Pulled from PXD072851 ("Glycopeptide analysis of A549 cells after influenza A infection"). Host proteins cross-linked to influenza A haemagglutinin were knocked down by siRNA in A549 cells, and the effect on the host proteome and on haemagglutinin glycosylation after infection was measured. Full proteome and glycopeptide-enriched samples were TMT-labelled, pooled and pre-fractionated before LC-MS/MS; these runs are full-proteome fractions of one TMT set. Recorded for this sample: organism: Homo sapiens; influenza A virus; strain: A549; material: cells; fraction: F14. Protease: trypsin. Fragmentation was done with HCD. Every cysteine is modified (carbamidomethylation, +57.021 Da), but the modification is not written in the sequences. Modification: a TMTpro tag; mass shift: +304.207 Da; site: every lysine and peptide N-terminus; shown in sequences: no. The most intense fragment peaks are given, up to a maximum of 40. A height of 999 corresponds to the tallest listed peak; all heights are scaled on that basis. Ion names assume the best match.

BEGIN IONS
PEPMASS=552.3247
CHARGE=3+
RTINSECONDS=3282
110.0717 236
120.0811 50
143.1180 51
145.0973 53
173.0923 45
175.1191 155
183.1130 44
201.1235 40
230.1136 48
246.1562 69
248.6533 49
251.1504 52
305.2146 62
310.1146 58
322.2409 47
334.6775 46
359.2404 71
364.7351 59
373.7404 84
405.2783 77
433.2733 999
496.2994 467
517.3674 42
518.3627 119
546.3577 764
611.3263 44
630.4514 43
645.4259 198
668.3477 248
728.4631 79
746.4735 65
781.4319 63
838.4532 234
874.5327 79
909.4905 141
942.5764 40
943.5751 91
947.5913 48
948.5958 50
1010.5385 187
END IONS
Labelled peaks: {"175.1191": "y1 +R", "246.1562": "y2 +A", "359.2404": "y3 +L", "496.2994": "y4 +H", "248.6533": "y4^2+", "611.3263": "y5 +D", "668.3477": "y6 +G", "334.6775": "y6^2+", "781.4319": "y7 +L", "838.4532": "y8 +G", "909.4905": "y9 +A", "1010.5385": "y10 +T", "433.2733": "b1 +Q", "546.3577": "b2 +I", "645.4259": "b3 +V", "746.4735": "b4 +T", "874.5327": "b6 +AG", "728.4631": "b4-H2O", "405.2783": "a1", "518.3627": "a2", "145.0973": "internal TA-CO", "173.0923": "internal TA", "183.1130": "internal VT-H2O", "201.1235": "internal VT", "230.1136": "internal TAG", "251.1504": "internal HL", "310.1146": "internal GDH", "110.0717": "imm H", "305.2146": "whole tag"}
Shortlist: {"QIVTAGLGDHLAR": "secure"}
PTMs: only the fixed ones
Formula: C66[13C]7H124N20[15N]2O21
Theoretical neutral mass: 1653.9487 Da
Error: +2.2 ppm
Intensity explained: 89%
Bonds covered: 12 of 12
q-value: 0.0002
Source protein: Probable ATP-dependent RNA helicase DHX37 (DHX37, Q8IY37)
Position in protein: 927-939
Precursor neutral mass: 1653.952 Da